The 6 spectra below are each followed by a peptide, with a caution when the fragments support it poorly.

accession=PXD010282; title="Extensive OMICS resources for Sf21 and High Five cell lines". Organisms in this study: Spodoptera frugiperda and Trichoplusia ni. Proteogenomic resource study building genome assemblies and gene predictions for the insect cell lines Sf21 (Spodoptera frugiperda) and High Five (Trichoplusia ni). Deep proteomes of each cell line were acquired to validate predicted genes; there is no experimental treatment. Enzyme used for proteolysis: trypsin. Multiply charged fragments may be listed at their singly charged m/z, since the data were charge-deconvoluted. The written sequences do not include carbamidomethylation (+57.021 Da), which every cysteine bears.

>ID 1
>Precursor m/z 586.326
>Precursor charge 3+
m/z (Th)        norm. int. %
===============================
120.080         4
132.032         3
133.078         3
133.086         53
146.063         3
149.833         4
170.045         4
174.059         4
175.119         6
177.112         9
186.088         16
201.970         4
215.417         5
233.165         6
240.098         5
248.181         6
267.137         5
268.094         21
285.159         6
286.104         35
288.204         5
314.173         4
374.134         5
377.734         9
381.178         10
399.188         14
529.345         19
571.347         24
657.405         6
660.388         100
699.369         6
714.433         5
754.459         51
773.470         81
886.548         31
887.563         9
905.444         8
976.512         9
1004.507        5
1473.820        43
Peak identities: none made
Proposed sequence: no confident match
Measured neutral mass: 1755.956 Da

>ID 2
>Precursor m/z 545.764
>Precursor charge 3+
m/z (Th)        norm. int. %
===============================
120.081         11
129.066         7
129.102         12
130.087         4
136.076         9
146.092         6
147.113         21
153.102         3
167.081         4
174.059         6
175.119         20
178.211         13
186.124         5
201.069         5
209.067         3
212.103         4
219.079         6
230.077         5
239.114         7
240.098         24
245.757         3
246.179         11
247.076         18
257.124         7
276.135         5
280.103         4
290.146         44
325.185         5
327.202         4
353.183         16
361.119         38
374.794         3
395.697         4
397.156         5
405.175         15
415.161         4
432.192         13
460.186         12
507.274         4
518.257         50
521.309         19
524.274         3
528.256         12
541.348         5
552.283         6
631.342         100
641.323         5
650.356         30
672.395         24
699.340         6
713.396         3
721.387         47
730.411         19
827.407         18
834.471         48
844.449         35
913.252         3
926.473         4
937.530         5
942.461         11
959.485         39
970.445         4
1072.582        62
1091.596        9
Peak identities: none made
Proposed sequence: not identified
Measured neutral mass: 1634.270 Da

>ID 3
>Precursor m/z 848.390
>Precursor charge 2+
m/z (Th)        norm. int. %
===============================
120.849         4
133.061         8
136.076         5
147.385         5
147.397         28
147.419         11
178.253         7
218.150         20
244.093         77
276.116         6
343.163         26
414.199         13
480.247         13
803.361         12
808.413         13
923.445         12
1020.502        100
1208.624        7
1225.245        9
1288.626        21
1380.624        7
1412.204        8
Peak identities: none made
Proposed sequence: unidentified
Measured neutral mass: 1694.765 Da

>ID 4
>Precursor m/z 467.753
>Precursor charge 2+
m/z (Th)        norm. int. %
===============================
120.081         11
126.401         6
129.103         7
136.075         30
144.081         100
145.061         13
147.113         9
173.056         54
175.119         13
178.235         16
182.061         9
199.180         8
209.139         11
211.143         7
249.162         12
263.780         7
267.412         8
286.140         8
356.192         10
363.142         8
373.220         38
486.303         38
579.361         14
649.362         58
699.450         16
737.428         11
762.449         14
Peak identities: 147.113 = y1+ | 649.362 = y5+ | 762.449 = y6+ | 173.056 = b2+ | 286.140 = b3+ | 129.103 = y1-H2O+ | 145.061 = a2+ | 356.192 = internal-INQ | 120.081 = immonium F
Proposed sequence: GDINQFLK
Estimated confidence: 0.35
Close rivals: none
Measured neutral mass: 933.491 Da

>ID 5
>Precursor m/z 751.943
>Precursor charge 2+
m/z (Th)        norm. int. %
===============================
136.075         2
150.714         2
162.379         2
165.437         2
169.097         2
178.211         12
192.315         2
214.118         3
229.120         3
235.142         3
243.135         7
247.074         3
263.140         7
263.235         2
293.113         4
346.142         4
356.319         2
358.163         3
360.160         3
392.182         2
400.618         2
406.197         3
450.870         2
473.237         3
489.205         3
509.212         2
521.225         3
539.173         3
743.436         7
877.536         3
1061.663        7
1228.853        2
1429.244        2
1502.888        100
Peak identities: 877.536 = y8+ | 1061.663 = y10+ | 214.118 = b2+ | 743.436 = p-NH3++ | 1502.888 = p+
Proposed sequence: NVLDALLAAPRPPR
Estimated confidence: 0.60
Close rivals: none
Measured neutral mass: 1501.871 Da

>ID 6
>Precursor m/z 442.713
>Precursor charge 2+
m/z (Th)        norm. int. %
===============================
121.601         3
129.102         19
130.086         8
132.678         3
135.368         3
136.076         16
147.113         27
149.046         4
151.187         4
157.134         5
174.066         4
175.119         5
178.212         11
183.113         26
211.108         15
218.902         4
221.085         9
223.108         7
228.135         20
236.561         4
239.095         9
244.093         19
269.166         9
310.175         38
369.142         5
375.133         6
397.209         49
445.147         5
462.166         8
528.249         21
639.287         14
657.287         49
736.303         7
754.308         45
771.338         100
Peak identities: 147.113 = y1+ | 310.175 = y2+ | 397.209 = y3+ | 528.249 = y4+ | 657.287 = y5+ | 771.338 = y6+ | 228.135 = b2+ | 129.102 = y1-H2O+ | 130.086 = y1-NH3+ | 639.287 = y5-H2O+ | 754.308 = y6-NH3+ | 211.108 = b2-NH3+ | 244.093 = internal-NE | 375.133 = internal-NEM | 462.166 = internal-NEMS | 136.076 = immonium Y
Proposed sequence: LNEMSYK
Estimated confidence: 0.98
Close rivals: none
Bond coverage: 6 of 6 | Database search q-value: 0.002 | Protein: GRIP and coiled-coil domain-containing protein 2-like isoform X1 (LOC113492738, A0A7E5VCZ7) | Measured neutral mass: 883.411 Da